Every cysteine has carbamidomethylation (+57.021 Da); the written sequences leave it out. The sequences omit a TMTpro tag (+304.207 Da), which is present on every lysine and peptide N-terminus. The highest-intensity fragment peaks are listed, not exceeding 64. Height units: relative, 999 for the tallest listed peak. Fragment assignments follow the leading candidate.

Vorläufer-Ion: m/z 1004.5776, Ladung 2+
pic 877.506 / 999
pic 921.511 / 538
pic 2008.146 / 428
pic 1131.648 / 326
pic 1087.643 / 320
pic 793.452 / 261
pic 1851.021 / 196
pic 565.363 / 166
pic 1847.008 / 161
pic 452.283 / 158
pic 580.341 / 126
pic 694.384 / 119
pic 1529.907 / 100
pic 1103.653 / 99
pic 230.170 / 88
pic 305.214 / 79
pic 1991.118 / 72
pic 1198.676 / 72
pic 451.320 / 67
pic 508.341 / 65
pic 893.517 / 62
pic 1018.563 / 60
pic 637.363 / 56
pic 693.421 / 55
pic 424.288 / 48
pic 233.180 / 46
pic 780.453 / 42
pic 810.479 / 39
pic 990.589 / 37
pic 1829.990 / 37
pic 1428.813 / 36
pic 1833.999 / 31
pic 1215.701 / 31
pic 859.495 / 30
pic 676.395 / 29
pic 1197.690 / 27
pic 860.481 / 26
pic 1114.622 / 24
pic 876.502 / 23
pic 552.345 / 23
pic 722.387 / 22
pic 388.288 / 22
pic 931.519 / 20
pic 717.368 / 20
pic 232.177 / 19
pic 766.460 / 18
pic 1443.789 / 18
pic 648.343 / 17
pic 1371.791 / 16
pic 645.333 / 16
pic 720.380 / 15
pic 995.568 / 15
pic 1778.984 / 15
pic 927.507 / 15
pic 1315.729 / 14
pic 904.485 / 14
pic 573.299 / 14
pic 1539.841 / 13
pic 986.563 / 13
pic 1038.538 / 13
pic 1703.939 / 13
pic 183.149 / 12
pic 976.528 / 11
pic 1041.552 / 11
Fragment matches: {"305.214": "intact tag", "424.288": "a1", "451.320": "y1", "452.283": "b1", "508.341": "y2", "552.345": "a2", "565.363": "y3", "580.341": "b2", "637.363": "b3", "676.395": "y4-NH3", "693.421": "y4", "694.384": "b4", "780.453": "y5", "793.452": "b5", "859.495": "y6-H2O", "860.481": "y6-NH3", "877.506": "y6", "893.517": "a6", "904.485": "b6-NH3", "921.511": "b6", "990.589": "y7", "995.568": "prec-H2O²⁺", "1018.563": "b7", "1087.643": "y8", "1103.653": "a8", "1114.622": "b8-NH3", "1131.648": "b8", "1197.690": "y9-H2O", "1198.676": "y9-NH3", "1215.701": "y9", "1315.729": "b10", "1371.791": "y11", "1428.813": "y12", "1443.789": "b11", "2008.146": "prec"}
Sequences that fit:
1) FQGGVQPIPSQGGK | 99%
Modified residues: only the fixed ones
Chemical formula: C78[13C]14H148N20[15N]4O25
Mass error: +0.4 ppm
Backbone bonds with an ion: 13 of 13
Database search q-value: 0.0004
From protein: Constitutive coactivator of PPAR-gamma-like protein 1 isoform X1 (FAM120A, A0A9F3QSX4)
Taxon: Python bivittatus
Measured neutral mass: 2007.141 Da
Stretches of unproven order: none

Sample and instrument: Biological source: Python bivittatus. Recorded for this sample: material: heart ventricle tissue; mixed: pooled feeding timepoints (TMT multiplex). The peptides result from digestion with trypsin. The experiment used Q Exactive HF-X as its mass spectrometer. Fragment peaks have been charge-reduced to 1+ wherever their charge could be determined.